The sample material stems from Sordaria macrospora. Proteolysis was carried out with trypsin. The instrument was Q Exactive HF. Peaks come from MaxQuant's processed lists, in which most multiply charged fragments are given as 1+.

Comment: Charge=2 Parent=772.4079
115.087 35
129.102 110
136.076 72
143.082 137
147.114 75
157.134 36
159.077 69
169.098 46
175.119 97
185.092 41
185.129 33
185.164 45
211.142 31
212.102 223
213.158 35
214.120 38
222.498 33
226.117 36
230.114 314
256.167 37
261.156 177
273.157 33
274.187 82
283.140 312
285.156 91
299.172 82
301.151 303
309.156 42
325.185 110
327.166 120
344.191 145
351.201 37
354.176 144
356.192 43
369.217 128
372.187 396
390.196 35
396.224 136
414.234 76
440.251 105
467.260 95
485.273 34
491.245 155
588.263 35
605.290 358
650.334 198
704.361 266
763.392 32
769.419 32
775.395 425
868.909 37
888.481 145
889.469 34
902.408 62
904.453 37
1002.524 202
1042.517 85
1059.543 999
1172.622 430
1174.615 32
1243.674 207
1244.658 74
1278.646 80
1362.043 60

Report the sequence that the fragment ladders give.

Given a precursor m/z of 772.4079 and a charge of 2+, the neutral mass equals 1542.801 Da.

We read the y series from the C-terminus, starting from water plus a proton (19.018):
y1 147.114: +128.096 = K
y2 261.156: +114.042 = N
y3 390.196: +129.040 = E
y4 491.245: +101.049 = T
y5 605.290: +114.045 = N
y6 704.361: +99.071 = V
y7 775.395: +71.034 = A
y8 888.481: +113.086 = L/I
y9 1002.524: +114.043 = N
y10 1059.543: +57.019 = G
y11 1172.622: +113.079 = L/I
y12 1243.674: +71.052 = A
Whole peptide (MH+) minus the last y ion: 300.13 = tentatively H + Y, or N + W, order unknown

The b ions, taken from the N-terminus, build up from a proton (1.007):
b2 143.082: +142.075 = a mass that would fit A + A
b3 230.114: +87.032 = S
b4 301.151: +71.037 = A
b5 372.187: +71.036 = A
b6 485.273: +113.086 = L/I
b 769.419: +284.146 = tentatively F + H, or Q + R, order unknown

Putting the steps together: (142.075 Da)SAALGNLAVNTENK. This is not a full sequence. I and L are not distinguished.

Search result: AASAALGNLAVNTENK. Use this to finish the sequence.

Gap 142.075 -> AA (142.074)
Its calculated mass is 1542.800 Da, and the precursor gives 1542.801.

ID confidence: 0.99
Fragment assignments:
115.087	a2
129.102	y1-18
143.082	b2
147.114	y1
157.134	internal-AL-28
159.077	internal-AS
185.129	internal-AL
212.102	b3-18
214.120	internal-VN
230.114	b3
256.167	internal-AAL
261.156	y2
273.157	a4
283.140	b4-18
285.156	internal-LGN
299.172	internal-NLA
301.151	b4
344.191	a5
354.176	b5-18
356.192	internal-ALGN
372.187	b5
390.196	y3
467.260	b6-18
485.273	b6
491.245	y4
588.263	y5-17
605.290	y5
704.361	y6
769.419	b9
775.395	y7
888.481	y8
1002.524	y9
1042.517	y10-17
1059.543	y10
1172.622	y11
1243.674	y12